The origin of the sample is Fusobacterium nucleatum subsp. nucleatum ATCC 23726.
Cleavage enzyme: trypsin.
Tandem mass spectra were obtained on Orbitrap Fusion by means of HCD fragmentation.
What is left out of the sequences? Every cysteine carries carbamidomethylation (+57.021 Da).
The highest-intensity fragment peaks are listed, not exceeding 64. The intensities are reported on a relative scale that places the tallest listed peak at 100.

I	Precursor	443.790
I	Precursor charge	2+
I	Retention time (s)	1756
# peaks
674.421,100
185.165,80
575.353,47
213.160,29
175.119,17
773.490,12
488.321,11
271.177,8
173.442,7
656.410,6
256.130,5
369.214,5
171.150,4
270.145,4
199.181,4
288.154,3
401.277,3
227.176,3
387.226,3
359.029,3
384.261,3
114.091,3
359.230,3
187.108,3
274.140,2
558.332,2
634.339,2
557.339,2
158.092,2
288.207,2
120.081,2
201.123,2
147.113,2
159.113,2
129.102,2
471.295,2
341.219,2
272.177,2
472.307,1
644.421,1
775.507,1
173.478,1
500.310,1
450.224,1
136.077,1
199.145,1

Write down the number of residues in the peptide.
Number of residues: 8.

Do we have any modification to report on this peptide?
No reportable modification.

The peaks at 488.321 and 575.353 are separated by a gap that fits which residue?
Delta = 87.032; match: serine (S) (residue mass 87.032).

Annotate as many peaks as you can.
674.421 -> y6, 185.165 -> a2, 575.353 -> y5, 213.160 -> b2, 175.119 -> y1, 773.490 -> y7, 488.321 -> y4, 271.177 -> y2-NH3, 656.410 -> y6-H2O, 256.130 -> internal VSS-H2O, 171.150 -> internal VV-CO, 270.145 -> internal SSL-H2O, 199.181 -> internal LI-CO, 288.154 -> internal SSL, 227.176 -> internal LI, 387.226 -> internal VSSL, 384.261 -> y3-NH3, 187.108 -> internal VS, 274.140 -> internal VSS, 557.339 -> y5-H2O, 158.092 -> y1-NH3, 288.207 -> y2, 201.123 -> internal SL, 159.113 -> internal VS-CO, 471.295 -> y4-NH3, 199.145 -> internal VV

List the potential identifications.
LVVSSLIR
Conf.: 99%

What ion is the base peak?
The annotation at m/z 674.421 is y6, which stands for the last 6 residues (VSSLIR), charge 1+.

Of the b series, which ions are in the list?
b2.